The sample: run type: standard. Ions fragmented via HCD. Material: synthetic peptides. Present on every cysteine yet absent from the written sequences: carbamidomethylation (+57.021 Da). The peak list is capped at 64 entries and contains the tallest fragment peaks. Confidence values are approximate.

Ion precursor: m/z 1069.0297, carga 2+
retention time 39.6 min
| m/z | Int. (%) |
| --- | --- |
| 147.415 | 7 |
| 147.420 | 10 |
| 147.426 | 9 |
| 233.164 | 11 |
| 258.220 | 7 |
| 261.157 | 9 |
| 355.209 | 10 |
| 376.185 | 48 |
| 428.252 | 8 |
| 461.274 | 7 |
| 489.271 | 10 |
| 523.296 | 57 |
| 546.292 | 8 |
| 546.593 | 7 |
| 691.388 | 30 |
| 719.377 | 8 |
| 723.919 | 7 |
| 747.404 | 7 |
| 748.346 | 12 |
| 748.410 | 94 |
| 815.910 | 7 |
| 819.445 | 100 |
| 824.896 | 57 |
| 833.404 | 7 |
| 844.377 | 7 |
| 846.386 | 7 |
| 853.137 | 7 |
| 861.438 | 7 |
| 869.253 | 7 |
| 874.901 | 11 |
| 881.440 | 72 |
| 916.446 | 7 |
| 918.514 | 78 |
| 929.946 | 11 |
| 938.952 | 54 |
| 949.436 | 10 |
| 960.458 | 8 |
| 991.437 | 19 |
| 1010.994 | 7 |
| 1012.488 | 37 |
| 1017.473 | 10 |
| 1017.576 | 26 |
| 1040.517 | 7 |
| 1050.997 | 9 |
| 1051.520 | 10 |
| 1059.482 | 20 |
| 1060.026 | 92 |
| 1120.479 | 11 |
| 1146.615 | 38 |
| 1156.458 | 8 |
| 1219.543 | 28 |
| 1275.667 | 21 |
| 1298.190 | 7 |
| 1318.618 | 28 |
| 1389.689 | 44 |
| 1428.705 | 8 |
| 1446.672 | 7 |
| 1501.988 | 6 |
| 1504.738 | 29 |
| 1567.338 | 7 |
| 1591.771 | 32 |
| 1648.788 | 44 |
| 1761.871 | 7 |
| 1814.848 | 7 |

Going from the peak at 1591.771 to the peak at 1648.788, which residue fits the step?
The distance between the peaks is 57.017, which fits the residue mass of glycine (G), 57.021.

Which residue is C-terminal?
Residue: lysine (K).

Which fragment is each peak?
233.164 = a2; 261.157 = b2; 355.209 = y3; 376.185 = b3; 461.274 = a4; 489.271 = b4; 523.296 = y5; 546.292 = b5; 691.388 = y7; 748.346 = b7; 748.410 = y8; 819.445 = y9; 824.896 = y17++; 844.377 = b8-H2O; 881.440 = y18++; 918.514 = y10; 929.946 = y19-H2O++; 938.952 = y19++; 960.458 = b19++; 991.437 = b9; 1012.488 = y20++; 1017.576 = y11; 1060.026 = parent-H2O++; 1120.479 = b10; 1146.615 = y12; 1219.543 = b11; 1275.667 = y13; 1318.618 = b12; 1446.672 = b14; 1504.738 = y15; 1591.771 = y16; 1648.788 = y17; 1761.871 = y18

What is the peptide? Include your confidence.
IFDLGSDNEEVVAGPAPAHAK
Conf.: almost certain

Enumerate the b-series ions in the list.
b2, b3, b4, b5, b7, b9, b10, b11, b12, b14 and b19.

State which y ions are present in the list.
y3, y5, y7, y8, y9, y10, y11, y12, y13, y15, y16, y17, y18, y19 and y20.

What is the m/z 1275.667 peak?
m/z 1275.667 = y13; the last 13 residues (EEVVAGPAPAHAK), charge 1+.